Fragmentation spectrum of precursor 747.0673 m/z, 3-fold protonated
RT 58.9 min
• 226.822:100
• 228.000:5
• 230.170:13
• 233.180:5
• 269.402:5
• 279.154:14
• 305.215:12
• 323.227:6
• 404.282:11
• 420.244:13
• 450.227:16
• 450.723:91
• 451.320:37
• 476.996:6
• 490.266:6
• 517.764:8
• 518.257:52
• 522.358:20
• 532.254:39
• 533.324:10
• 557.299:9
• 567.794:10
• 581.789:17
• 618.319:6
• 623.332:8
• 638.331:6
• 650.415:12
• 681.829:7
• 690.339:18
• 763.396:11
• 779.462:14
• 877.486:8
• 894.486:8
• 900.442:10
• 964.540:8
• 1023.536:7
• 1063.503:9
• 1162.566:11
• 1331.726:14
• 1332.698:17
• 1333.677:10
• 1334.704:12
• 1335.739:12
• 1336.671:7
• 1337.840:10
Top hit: [TMTpro]-N[Deamidated]HLDDYVIGQEQAK[TMTpro] - 99%
Modified residues: a TMTpro tag on the N-terminus, deamidation on N1 and a TMTpro tag on K14
Chemical formula: C86[13C]14H157N21[15N]4O32
Monoisotopic mass: 2238.1778 Da
Backbone bonds with an ion: 10 of 13
Neutral mass: 2238.180 Da
Residues the ladder does not order: L3-D5, G9-Q10
Fragment annotation: 279.154 b2^2, 305.215 tag ion, 420.244 b1, 450.723 b5^2, 451.320 y1, 522.358 y2, 532.254 b6^2, 557.299 b2, 581.789 b7^2, 638.331 b8^2, 650.415 y3, 779.462 y4, 900.442 b5, 964.540 y6, 1063.503 b6, 1162.566 b7

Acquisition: The protease here was trypsin. The instrument was Orbitrap Fusion Lumos.